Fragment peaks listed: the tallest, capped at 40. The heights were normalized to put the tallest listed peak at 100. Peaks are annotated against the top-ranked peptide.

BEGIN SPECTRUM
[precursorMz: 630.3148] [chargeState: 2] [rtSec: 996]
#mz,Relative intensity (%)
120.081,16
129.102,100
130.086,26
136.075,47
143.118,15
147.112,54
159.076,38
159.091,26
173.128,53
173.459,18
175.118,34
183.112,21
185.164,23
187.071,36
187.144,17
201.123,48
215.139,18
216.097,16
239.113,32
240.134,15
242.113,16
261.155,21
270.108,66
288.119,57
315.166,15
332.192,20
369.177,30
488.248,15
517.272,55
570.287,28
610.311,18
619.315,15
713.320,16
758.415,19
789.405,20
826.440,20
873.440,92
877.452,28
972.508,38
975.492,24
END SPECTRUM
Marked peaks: 129.102: y1-H2O; 130.086: y1-NH3; 147.112: y1; 159.076: a2; 173.128: TV-CO internal; 183.112: TV-H2O internal; 187.071: b2; 201.123: TV internal; 261.155: y2; 270.108: b3-H2O; 288.119: b3; 315.166: y3-NH3; 332.192: y3; 369.177: b4-H2O; 517.272: y5; 758.415: y7; 873.440: y8; 972.508: y9
Possible peptides:
1. DATVDQLGQANK: 0.99
Molecular formula: C51H86N16O21; Mass error: -0.2 ppm; Bond coverage: 8 of 11; Order taken from the database: D1-A2, Q6-L7, G8-Q9

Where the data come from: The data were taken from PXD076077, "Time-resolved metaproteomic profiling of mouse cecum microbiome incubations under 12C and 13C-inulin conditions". The proteins underwent trypsin digestion. How were the spectra acquired? On Orbitrap Fusion, using HCD.